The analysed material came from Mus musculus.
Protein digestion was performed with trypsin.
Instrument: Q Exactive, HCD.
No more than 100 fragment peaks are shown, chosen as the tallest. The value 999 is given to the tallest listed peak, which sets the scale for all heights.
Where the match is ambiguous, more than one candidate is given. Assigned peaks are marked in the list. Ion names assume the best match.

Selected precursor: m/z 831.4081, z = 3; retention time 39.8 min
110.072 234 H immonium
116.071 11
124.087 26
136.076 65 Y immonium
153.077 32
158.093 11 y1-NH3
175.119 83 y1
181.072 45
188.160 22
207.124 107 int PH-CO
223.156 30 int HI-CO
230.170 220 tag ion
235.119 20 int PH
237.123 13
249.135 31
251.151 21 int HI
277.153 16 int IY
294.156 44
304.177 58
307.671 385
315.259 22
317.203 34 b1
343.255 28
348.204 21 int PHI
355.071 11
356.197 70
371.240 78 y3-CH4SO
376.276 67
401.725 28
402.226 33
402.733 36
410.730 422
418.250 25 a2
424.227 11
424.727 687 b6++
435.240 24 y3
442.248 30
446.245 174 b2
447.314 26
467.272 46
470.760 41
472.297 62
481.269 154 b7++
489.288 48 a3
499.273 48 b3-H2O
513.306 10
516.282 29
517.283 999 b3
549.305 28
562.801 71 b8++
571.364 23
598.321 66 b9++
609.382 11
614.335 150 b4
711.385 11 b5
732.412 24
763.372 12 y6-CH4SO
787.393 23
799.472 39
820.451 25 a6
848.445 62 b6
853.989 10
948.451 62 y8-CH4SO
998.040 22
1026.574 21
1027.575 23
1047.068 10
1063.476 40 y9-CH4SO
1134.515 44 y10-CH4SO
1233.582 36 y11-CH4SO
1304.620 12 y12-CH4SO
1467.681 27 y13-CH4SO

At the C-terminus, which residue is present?
R, that is, arginine.

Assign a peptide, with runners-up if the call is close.
[+229.1629]-SEAPPHIYAVADNAYNDM[+15.9949]LR
Estimated confidence: near certain
Other candidates: n/a

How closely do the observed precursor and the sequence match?
With a calculated m/z of 831.4074, the error comes to +0.8 ppm.

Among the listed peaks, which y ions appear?
y1 and y3.